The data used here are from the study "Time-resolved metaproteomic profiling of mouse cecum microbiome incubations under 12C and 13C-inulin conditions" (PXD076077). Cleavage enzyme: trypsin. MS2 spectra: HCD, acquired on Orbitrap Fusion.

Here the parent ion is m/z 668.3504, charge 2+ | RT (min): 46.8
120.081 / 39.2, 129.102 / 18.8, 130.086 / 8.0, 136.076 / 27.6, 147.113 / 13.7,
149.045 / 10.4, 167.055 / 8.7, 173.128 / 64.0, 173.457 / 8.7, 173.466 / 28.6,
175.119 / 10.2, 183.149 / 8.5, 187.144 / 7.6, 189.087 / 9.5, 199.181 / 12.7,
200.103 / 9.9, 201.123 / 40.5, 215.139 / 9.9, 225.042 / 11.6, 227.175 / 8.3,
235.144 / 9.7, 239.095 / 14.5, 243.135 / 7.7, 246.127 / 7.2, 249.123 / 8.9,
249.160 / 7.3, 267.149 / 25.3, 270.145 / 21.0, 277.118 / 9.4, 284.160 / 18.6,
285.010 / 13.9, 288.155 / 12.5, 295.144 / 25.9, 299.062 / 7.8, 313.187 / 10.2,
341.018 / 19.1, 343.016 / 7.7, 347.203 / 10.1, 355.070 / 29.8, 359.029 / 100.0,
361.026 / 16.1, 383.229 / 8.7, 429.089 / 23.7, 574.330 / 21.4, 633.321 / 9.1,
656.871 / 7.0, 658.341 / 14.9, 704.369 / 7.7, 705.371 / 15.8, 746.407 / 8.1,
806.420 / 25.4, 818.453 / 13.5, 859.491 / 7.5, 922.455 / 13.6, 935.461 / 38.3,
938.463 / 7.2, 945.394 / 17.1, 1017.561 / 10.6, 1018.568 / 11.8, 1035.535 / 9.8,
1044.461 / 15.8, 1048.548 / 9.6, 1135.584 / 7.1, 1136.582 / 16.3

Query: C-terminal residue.
It is arginine (R).

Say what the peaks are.
175.119 -> y1 +R, 347.203 -> y3 +AT, 574.330 -> y6 +GGI, 705.371 -> y7 +M, 806.420 -> y8 +T, 935.461 -> y9 +E, 1048.548 -> y10 +I, 1135.584 -> y11 +S, 201.123 -> b2 +SL, 288.155 -> b3 +S, 270.145 -> b3-H2O, 383.229 -> b4-H2O, 173.128 -> a2

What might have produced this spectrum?
* SLSIETMGGIATR [very high, 99%]

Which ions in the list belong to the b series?
b2 and b3.

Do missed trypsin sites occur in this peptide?
None present.

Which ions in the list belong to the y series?
y1, y3, y6, y7, y8, y9, y10 and y11.